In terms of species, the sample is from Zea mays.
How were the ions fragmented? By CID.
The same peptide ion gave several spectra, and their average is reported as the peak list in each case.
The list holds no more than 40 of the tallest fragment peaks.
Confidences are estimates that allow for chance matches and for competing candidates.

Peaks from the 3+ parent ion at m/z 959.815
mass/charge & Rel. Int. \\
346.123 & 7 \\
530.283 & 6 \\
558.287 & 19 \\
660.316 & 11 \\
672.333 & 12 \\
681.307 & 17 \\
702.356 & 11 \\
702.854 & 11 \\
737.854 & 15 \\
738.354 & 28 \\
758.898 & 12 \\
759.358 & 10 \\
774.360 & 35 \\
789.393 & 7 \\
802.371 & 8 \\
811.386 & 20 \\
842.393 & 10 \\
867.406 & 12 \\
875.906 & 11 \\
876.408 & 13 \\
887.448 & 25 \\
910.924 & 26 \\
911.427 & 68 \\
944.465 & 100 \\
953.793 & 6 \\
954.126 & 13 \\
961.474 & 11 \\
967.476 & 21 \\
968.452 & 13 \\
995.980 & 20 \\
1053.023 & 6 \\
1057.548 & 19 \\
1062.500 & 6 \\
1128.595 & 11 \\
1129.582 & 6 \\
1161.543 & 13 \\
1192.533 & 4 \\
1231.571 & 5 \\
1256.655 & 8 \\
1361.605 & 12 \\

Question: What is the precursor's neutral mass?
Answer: 2876.423 Da; that is (m/z − 1.00728) times 3.

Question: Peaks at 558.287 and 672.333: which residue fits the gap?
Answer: Difference 114.046, in line with asparagine (N) (residue mass 114.043).

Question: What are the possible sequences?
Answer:
1. VMDLVNSTGDESLLFQALGLNDELQR 99%

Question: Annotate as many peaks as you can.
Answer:
| m/z | ion |
|---|---|
| 558.287 | b5 |
| 660.316 | y5 |
| 672.333 | b6 |
| 702.356 | y12^2 |
| 702.854 | y12^2 isotope |
| 758.898 | y13^2 |
| 759.358 | b7 |
| 774.360 | y6 |
| 842.393 | b8-H2O |
| 887.448 | y7 |
| 944.465 | y8 |
| 953.793 | parent-H2O^3 |
| 954.126 | parent-NH3^3 |
| 1057.548 | y9 |
| 1128.595 | y10 |
| 1129.582 | y10 isotope |
| 1256.655 | y11 |
| 1361.605 | b13 |

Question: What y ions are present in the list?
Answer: y5, y6, y7, y8, y9, y10, y11, y12 and y13.

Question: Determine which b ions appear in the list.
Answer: b5, b6, b7 and b13.

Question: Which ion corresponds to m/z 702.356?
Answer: What appears at m/z 702.356 is y12^2, namely the last 12 residues (FQALGLNDELQR), charge 2+.